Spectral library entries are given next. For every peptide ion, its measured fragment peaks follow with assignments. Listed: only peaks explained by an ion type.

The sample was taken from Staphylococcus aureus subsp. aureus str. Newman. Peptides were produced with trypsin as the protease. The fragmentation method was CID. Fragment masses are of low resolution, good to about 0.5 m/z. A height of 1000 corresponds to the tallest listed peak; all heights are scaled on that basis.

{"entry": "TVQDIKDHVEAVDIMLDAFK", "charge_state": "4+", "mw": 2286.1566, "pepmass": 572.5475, "mz_values": [297.27, 362.75, 365.25, 480.31, 481.40, 593.39, 594.42, 724.47, 726.07, 773.60, 782.67, 848.23], "intensity_values": [30, 71, 26, 192, 21, 450, 58, 200, 804, 90, 1000, 397], "assignment": ["y5^2", "y6^2", "y3", "y4", "y4 isotope", "y5", "y5 isotope", "y6", "b13^2", "b14-H2O^2", "b14^2", "b15^2"]}
Reliability: very high, 99%

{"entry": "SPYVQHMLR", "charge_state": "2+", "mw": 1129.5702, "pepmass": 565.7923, "mz_values": [175.15, 288.28, 330.13, 342.77, 348.19, 392.30, 419.31, 447.30, 473.87, 522.40, 538.34, 575.38, 666.45, 684.44, 685.44, 712.52, 783.52, 784.57, 843.50, 946.60, 956.60], "intensity_values": [44, 63, 164, 33, 260, 65, 291, 134, 1000, 628, 36, 47, 51, 976, 108, 67, 674, 74, 78, 354, 110], "assignment": ["y1", "y2", "b3-H2O", "y5^2", "b3", "y6^2", "y3", "b4", "y7^2", "y8^2", "y4-H2O", "b5", "y5-H2O", "y5", "y5 isotope", "b6", "y6", "y6 isotope", "b7", "y7", "b8"]}
Reliability: very high, 99%

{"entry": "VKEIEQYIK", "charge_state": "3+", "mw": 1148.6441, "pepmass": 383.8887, "mz_values": [147.01, 228.15, 260.14, 276.09, 300.12, 364.24, 423.26, 424.25, 445.82, 461.78, 470.30, 502.47, 516.99, 525.85, 534.28, 551.35, 552.40, 599.39, 662.36, 680.49, 890.54], "intensity_values": [98, 64, 92, 88, 304, 220, 498, 39, 44, 53, 101, 29, 576, 1000, 107, 585, 40, 99, 38, 45, 49], "assignment": ["y1", "b2", "y2", "y4^2", "b5^2", "b6^2", "y3", "y3 isotope", "b7^2", "y7^2", "b4", "b8^2", "y8-H2O^2", "y8^2", "y4-NH3", "y4", "y4 isotope", "b5", "y5-H2O", "y5", "b7"]}
Reliability: very high, 99%

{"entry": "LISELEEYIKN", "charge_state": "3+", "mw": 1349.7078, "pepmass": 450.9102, "mz_values": [133.07, 136.06, 199.24, 227.23, 261.25, 269.14, 278.93, 333.84, 343.29, 374.26, 398.44, 407.68, 425.27, 489.30, 537.29, 556.28, 562.77, 609.92, 666.49, 667.49, 685.42, 814.46, 977.65, 1090.59], "intensity_values": [119, 144, 98, 123, 455, 287, 105, 233, 460, 799, 205, 453, 186, 217, 1000, 520, 593, 573, 704, 114, 500, 774, 202, 466], "assignment": ["y1", "immonium Y", "a2", "b2", "y2", "y4^2", "b5^2", "y5^2", "b6^2", "y3", "y6^2", "b7^2", "b4-H2O", "b8^2", "y4", "b5", "y9^2", "b10^2", "y5", "y5 isotope", "b6", "b7", "b8", "b9"]}
Reliability: very high, 99%